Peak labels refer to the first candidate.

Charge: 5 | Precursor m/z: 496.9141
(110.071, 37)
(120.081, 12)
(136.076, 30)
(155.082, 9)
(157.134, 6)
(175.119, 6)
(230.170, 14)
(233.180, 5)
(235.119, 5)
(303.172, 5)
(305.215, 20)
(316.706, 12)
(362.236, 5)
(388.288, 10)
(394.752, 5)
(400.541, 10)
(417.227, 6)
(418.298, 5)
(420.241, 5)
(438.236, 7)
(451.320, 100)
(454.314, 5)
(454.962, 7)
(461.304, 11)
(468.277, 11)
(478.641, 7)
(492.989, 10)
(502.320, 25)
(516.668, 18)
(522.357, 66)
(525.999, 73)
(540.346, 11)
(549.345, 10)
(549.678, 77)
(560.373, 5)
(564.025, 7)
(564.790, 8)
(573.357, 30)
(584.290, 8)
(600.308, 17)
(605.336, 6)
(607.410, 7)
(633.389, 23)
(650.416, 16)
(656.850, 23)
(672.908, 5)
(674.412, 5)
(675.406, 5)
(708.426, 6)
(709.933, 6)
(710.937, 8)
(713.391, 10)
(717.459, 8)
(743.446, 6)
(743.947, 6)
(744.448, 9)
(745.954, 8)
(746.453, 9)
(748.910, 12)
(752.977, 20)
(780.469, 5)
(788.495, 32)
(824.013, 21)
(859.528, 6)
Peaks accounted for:
| m/z | ion |
|---|---|
| 451.320 | y(1) +K[TMTpro] |
| 522.357 | y(2) +A |
| 650.416 | y(3) +Q |
| 418.298 | b(1) +[TMTpro]-L |
| 788.495 | b(4) +RVD |
| 394.752 | b(4)(2+) |
| 454.962 | b(7)(3+) +K[TMTpro]AA |
| 717.459 | b(8)(2+) +A |
| 478.641 | b(8)(3+) |
| 752.977 | b(9)(2+) +A |
| 502.320 | b(9)(3+) |
| 525.999 | b(10)(3+) +A |
| 824.013 | b(11)(2+) +A |
| 549.678 | b(11)(3+) |
| 859.528 | b(12)(2+) +A |
| 573.357 | b(12)(3+) |
| 633.389 | y(3)-NH3 |
| 305.215 | tag ion |
Peptide call: [TMTpro]-LRVDK[TMTpro]AAAAAAALQAK[TMTpro] (near certain)
Molecular formula: C92[13C]21H197N25[15N]6O29
Mass error: -3.2 ppm
Share of listed intensity explained: 55%
Backbone bonds with an ion: 11 of 15
Protein match: Large ribosomal subunit protein uL4 (RPL4, P36578)
Protein positions: 349-364
Measured neutral mass: 2479.534 Da
Order taken from the database: R2-D4, K5-A7

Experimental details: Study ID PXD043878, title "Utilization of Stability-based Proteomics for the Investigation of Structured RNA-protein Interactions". Organism of origin: Homo sapiens. Proteolysis: trypsin. Acquired on Orbitrap Exploris 480 with HCD.